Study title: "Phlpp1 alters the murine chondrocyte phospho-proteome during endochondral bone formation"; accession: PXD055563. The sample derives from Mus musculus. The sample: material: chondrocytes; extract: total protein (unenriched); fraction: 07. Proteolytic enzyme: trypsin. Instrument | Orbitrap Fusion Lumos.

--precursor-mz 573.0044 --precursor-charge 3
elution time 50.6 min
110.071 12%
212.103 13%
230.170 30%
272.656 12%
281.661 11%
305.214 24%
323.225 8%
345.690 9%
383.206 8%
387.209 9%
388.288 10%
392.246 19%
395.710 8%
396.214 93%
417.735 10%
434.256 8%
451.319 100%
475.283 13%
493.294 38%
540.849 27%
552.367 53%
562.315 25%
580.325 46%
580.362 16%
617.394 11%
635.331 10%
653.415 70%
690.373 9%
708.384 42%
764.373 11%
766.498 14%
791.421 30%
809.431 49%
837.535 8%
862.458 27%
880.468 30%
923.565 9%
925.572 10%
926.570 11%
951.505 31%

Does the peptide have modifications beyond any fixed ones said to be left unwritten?
Modified: yes (a TMTpro tag on the N-terminus and a TMTpro tag on K11).

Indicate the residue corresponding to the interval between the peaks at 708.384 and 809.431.
Observed difference: 101.047. Matching residue: threonine (T). Residue mass: 101.048.

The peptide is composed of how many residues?
11 residues in total.

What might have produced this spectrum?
{"[TMTpro]-STSQTAAITTK[TMTpro]": "secure, 99%"}

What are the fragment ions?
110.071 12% ?
212.103 13% ?
230.170 30% ?
272.656 12% ?
281.661 11% ?
305.214 24% cleaved tag
323.225 8% ?
345.690 9% ?
383.206 8% ?
387.209 9% ?
388.288 10% ?
392.246 19% b1
395.710 8% ?
396.214 93% ?
417.735 10% ?
434.256 8% ?
451.319 100% y1
475.283 13% b2-H2O
493.294 38% b2
540.849 27% ?
552.367 53% y2
562.315 25% b3-H2O
580.325 46% b3
580.362 16% ?
617.394 11% ?
635.331 10% ?
653.415 70% y3
690.373 9% b4-H2O
708.384 42% b4
764.373 11% ?
766.498 14% y4
791.421 30% b5-H2O
809.431 49% b5
837.535 8% y5
862.458 27% b6-H2O
880.468 30% b6
923.565 9% ?
925.572 10% ?
926.570 11% ?
951.505 31% b7